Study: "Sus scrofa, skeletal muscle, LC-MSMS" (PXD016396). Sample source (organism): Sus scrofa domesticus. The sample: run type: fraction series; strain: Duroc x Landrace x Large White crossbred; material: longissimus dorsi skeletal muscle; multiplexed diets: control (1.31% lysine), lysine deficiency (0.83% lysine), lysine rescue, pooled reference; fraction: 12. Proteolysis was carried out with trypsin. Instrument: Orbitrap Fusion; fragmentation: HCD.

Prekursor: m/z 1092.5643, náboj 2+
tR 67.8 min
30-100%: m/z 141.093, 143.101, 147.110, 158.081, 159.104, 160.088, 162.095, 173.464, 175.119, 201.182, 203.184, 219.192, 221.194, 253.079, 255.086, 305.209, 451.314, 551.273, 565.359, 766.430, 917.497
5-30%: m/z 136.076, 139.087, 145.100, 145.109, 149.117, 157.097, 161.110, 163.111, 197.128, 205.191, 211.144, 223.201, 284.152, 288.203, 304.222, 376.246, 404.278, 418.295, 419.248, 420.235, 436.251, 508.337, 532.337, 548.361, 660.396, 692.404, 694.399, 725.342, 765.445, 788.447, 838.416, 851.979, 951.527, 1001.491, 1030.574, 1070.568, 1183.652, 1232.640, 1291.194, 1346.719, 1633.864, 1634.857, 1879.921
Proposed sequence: [+304.2054]-MDSSLYLGYQYVTALR
Probability correct: 99%
Mods: an iTRAQ 8-plex tag on the N-terminus; Formula: C92[13C]7H154N23[15N]O29S; Bonds covered: 8 of 15; Neutral mass: 2183.114 Da; Stretches of unproven order: G8-A14
Fragment assignments: imm. Y (136.076), y1 (175.119), y2 (288.203), b1 (436.251), b2 (551.273), b4 (725.342), b5 (838.416), b6 (1001.491), y9 (1070.568), y10 (1183.652), y11 (1346.719), y14 (1633.864), y14 isotope (1634.857), b14-NH3 (1879.921)